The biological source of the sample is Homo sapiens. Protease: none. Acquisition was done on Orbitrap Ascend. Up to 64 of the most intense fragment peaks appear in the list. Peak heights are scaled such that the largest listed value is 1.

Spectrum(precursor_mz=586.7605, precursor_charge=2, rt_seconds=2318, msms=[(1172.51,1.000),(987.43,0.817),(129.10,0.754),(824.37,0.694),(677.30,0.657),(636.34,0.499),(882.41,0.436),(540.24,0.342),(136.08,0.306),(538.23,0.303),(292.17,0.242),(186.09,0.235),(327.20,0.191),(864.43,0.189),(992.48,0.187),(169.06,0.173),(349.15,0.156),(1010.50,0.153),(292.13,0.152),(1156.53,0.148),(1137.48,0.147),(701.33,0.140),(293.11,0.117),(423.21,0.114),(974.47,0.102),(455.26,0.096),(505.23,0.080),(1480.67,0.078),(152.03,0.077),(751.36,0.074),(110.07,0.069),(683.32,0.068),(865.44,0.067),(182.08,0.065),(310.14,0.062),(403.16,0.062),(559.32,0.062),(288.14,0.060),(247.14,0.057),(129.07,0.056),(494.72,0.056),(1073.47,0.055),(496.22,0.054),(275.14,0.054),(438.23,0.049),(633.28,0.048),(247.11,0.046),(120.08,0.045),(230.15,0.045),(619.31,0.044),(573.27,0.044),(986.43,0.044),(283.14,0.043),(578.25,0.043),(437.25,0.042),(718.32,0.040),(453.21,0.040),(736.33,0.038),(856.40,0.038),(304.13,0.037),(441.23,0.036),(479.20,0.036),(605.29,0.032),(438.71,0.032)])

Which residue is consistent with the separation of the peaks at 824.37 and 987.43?
They sit 163.06 apart, and that matches tyrosine (Y) (residue mass 163.06).

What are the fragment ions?
110.07 -> immonium H; 120.08 -> immonium F; 136.08 -> immonium Y; 169.06 -> b2-NH3; 182.08 -> y1; 186.09 -> b2; 349.15 -> b3; 438.71 -> b7²⁺; 453.21 -> y3; 479.20 -> b4-NH3; 496.22 -> b4; 540.24 -> y4; 578.25 -> p-NH3²⁺; 605.29 -> a5; 633.28 -> b5; 677.30 -> y5; 824.37 -> y6; 987.43 -> y7; 1172.51 -> p

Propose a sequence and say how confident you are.
1. GQYFHSRDY: secure, 99%
Likely co-fragmented peptide: YKMDPTKQY [z=2] - 292.17 -> b2; 310.14 -> y2; 423.21 -> b3; 438.23 -> y3; 538.23 -> b4; 636.34 -> y5; 736.33 -> b6; 751.36 -> y6; 864.43 -> b7; 882.41 -> y7; 992.48 -> b8; 1010.50 -> y8